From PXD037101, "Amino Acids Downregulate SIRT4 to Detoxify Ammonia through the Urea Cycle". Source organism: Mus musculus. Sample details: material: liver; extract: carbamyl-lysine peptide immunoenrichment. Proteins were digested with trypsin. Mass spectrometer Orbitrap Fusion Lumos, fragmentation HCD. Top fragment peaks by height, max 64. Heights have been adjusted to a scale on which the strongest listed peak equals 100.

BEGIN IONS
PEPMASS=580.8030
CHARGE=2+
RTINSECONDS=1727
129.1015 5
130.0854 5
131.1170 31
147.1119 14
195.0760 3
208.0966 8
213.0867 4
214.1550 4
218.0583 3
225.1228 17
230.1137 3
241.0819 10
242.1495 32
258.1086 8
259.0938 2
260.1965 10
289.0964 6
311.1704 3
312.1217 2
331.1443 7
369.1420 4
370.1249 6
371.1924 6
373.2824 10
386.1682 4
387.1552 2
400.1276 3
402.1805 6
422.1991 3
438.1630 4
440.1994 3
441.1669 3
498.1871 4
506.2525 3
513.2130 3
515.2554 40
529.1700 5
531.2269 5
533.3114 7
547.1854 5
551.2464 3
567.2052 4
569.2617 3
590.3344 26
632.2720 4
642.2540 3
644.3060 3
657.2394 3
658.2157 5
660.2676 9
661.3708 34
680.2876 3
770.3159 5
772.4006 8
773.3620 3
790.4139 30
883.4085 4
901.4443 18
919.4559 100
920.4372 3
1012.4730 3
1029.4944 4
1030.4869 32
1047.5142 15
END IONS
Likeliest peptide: IQEEAGC(+57.02)LIK
Match probability: 99%
Matched intensity: 75%
Neutral mass: 1159.591 Da
Identified fragments: 147.1119 is y1 | 260.1965 is y2 | 373.2824 is y3 | 533.3114 is y4 | 590.3344 is y5 | 661.3708 is y6 | 790.4139 is y7 | 919.4559 is y8 | 1047.5142 is y9 | 242.1495 is b2 | 371.1924 is b3 | 129.1015 is y1-18 | 130.0854 is y1-17 | 772.4006 is y7-18 | 901.4443 is y8-18 | 1029.4944 is y9-18 | 1030.4869 is y9-17 | 515.2554 is y9-18^2 | 225.1228 is b2-17 | 770.3159 is b7-18 | 214.1550 is a2 | 218.0583 is internal-GC(+57.02) | 230.1137 is internal-QE-28 | 241.0819 is internal-EE-18 | 258.1086 is internal-QE | 259.0938 is internal-EE | 289.0964 is internal-AGC(+57.02) | 331.1443 is internal-GC(+57.02)L | 402.1805 is internal-AGC(+57.02)L